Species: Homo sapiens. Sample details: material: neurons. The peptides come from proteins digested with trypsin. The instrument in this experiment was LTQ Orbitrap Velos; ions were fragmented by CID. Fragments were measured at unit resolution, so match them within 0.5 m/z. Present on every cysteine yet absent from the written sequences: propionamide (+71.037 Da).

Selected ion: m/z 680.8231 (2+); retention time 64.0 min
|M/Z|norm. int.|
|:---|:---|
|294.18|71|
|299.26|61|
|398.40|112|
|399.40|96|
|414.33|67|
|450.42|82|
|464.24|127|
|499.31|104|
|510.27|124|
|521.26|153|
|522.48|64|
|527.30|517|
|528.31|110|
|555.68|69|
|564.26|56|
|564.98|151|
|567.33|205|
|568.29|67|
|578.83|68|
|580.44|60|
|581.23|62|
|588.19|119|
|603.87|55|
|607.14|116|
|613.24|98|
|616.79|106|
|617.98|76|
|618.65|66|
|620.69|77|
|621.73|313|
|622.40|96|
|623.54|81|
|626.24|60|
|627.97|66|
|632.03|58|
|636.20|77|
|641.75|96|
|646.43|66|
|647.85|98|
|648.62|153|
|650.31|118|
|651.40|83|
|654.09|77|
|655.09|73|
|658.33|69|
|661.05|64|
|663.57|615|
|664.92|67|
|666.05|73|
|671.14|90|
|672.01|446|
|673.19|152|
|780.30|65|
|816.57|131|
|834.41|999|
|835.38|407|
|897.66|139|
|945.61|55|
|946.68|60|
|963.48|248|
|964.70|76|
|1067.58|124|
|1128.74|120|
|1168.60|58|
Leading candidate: ALNVEPDGTGLTC (99%)
Monoisotopic mass: 1359.6340 Da
Bonds covered: 7 of 12
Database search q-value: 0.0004
Protein: Peroxiredoxin-5, mitochondrial (PRDX5, P30044)
Species: Homo sapiens
Fragment annotation: y8 at 834.41; b5 at 527.30; precursor-H2O²⁺ at 672.01; y8 isotope at 835.38; y9 at 963.48; y4 at 464.24; b11 at 1067.58; b5-NH3 at 510.27; b4 at 398.40; b5 isotope at 528.31; a5 at 499.31; y6 at 622.40; y2 at 294.18; b3 at 299.26; b12 at 1168.60